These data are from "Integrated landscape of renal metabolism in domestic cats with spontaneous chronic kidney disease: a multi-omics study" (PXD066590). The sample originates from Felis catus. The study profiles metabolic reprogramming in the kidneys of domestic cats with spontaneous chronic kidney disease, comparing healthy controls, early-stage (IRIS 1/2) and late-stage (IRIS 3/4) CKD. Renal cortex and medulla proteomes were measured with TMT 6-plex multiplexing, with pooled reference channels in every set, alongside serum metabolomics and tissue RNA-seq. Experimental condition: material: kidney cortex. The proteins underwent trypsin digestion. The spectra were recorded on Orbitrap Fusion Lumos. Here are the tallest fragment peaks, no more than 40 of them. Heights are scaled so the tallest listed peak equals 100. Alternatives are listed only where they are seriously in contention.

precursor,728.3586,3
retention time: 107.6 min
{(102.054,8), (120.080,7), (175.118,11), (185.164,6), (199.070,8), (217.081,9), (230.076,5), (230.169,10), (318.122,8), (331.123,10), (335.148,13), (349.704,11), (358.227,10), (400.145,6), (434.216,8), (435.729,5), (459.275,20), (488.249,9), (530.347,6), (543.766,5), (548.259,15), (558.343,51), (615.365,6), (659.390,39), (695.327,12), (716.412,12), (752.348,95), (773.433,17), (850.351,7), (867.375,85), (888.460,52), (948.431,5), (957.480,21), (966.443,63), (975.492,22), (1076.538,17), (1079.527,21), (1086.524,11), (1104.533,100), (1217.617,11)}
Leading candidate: [+229.1629]-QTVTGGDSEIVDGFNVC[+57.0215]R, 99%
PTMs: a TMT 6/10/11-plex tag on the N-terminus and carbamidomethylation on C17
Chemical formula: C88[13C]4H148N25[15N]O33S
Calculated monoisotopic mass: 2182.0527 Da
Precursor mass error: +0.6 ppm
Bond coverage: 17 of 17
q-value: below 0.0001
Order taken from the database: none
Peak identities:
ion	m/z
y1	175.118
y2	335.148
y3	434.216
y4	548.259
y5	695.327
y6	752.348
y7	867.375
y8	966.443
y9	1079.527
b1	358.227
b2	459.275
b3	558.343
b4	659.390
b5	716.412
b6	773.433
b7	888.460
b8	975.492
b9	1104.533
b10	1217.617
y2-NH3	318.122
y7-NH3	850.351
y8-H2O	948.431
b8-H2O	957.480
b9-H2O	1086.524
a3	530.347
a9	1076.538
internal SE-H2O	199.070
internal SE	217.081
internal GGD	230.076
internal TGGD	331.123
imm. E	102.054
imm. F	120.080
whole tag	230.169